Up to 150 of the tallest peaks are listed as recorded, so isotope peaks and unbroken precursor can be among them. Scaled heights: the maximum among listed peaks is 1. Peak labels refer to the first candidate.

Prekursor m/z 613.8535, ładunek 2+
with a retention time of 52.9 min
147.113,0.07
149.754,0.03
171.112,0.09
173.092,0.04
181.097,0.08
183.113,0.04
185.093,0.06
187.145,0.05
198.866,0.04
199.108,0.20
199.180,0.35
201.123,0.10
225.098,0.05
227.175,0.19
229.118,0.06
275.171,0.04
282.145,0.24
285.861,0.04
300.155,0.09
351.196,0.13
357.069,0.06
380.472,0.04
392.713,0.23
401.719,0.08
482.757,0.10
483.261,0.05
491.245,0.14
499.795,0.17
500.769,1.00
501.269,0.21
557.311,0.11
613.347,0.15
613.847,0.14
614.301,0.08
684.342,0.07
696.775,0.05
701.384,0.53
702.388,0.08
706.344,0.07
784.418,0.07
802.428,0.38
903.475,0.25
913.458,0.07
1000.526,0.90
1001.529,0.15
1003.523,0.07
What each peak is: 147.113 = y1 +K; 275.171 = y2 +Q; 491.245 = y4 +SE; 701.384 = y6 +PI; 351.196 = y6^2; 802.428 = y7 +T; 401.719 = y7^2; 903.475 = y8 +T; 1000.526 = y9 +P; 500.769 = y9^2; 557.311 = y10^2 +L; 227.175 = b2 +IL; 784.418 = y7-H2O; 392.713 = y7-H2O^2; 199.180 = a2; 171.112 = internal PT-CO; 181.097 = internal PT-H2O; 183.113 = internal IS-H2O; 199.108 = internal PT; 201.123 = internal IS; 282.145 = internal PTT-H2O; 300.155 = internal PTT; 501.269 = y9^2 isotope; 702.388 = y6 isotope; 1001.529 = y9 isotope
Interpretation: ILPTTPISEQK (high)
Formula: C55H95N13O18
Error: +0.5 ppm
Matched intensity: 80%
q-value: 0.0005
From protein: Small ribosomal subunit protein uS3 (RPS3, P23396)
Species: Homo sapiens
Peptide ends: one end was not made by the enzyme

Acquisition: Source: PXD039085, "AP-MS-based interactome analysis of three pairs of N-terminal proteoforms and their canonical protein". The sample analysed here came from Homo sapiens. The protease here was trypsin. Run on Q Exactive HF, fragmented with HCD.